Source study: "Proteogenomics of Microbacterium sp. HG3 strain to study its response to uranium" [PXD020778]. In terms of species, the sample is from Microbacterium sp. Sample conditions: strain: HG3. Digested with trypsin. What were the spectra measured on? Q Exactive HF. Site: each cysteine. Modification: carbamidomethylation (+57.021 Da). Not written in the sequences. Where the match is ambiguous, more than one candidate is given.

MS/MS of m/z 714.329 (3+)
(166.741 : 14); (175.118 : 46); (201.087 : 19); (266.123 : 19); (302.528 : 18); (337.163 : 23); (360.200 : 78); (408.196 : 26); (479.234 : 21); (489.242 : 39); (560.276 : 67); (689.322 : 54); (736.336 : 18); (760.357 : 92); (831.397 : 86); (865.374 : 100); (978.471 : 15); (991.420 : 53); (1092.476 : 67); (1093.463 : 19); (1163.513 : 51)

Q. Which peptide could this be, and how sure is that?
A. GAHAAAEQELATCAAEAEGQR
Match confidence: 0.99

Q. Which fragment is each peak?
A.
ion	m/z
y1	175.118
internal AE	201.087
b3	266.123
b4	337.163
y3	360.200
b5	408.196
b6	479.234
y4	489.242
y5	560.276
y6	689.322
b8	736.336
y7	760.357
y8	831.397
b9	865.374
b10	978.471
y9	991.420
y10	1092.476
y11	1163.513

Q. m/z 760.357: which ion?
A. m/z 760.357 is labelled y7, which refers to the last 7 residues (AEAEGQR), charge 1+.

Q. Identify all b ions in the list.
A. b3, b4, b5, b6, b8, b9 and b10.

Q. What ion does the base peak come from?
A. m/z 865.374 is labelled b9, which refers to the first 9 residues (GAHAAAEQE), charge 1+.